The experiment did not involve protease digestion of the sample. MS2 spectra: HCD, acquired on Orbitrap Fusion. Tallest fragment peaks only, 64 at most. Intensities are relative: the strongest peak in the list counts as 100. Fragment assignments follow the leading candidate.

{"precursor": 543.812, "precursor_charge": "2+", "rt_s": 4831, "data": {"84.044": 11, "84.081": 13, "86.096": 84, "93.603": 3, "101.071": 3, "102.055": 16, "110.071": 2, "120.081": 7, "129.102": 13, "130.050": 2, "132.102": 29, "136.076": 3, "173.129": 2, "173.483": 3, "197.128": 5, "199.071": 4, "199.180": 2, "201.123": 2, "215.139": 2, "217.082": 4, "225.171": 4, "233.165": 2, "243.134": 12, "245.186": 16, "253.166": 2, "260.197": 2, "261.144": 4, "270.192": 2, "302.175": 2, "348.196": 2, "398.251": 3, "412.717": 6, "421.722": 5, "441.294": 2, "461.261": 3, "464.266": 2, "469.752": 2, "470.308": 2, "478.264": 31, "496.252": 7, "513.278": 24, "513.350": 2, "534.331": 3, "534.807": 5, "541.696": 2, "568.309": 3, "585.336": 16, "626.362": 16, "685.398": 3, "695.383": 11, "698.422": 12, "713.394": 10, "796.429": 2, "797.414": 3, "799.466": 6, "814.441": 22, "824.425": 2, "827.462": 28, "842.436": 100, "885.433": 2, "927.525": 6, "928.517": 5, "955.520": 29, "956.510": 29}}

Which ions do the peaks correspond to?
y1 +L 132.102
y2 +L 245.186
y4 +SE 461.261
b2 +RL 270.192
b3 +Q 398.251
b4 +D 513.278
b5 +I 626.362
b6 +S 713.394
b7 +E 842.436
b7^2 421.722
b8 +L 955.520
b8^2 478.264
b2-17 253.166
b4-17 496.252
b6-18 695.383
b6-18^2 348.196
b7-18 824.425
b7-18^2 412.717
b8-17^2 469.752
a6 685.398
a7 814.441
a8 927.525
parent-18^2 534.807
internal-IS-28 173.129
internal-SE-18 199.071
internal-IS 201.123
internal-EL-28 215.139
internal-SE 217.082
internal-EL 243.134
imm. E-18 84.044
imm. L/I 86.096
imm. Q 101.071
imm. E 102.055

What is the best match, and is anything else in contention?
RLQDISELL (prob. 95%)

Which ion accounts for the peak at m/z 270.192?
m/z 270.192 is due to b2, that is, the first 2 residues (RL), charge 1+.

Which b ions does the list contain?
b2, b3, b4, b5, b6, b7 and b8.

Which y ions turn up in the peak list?
y1, y2 and y4.

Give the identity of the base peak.
Ion b7 is the peak at m/z 842.436: the first 7 residues (RLQDISE), charge 1+.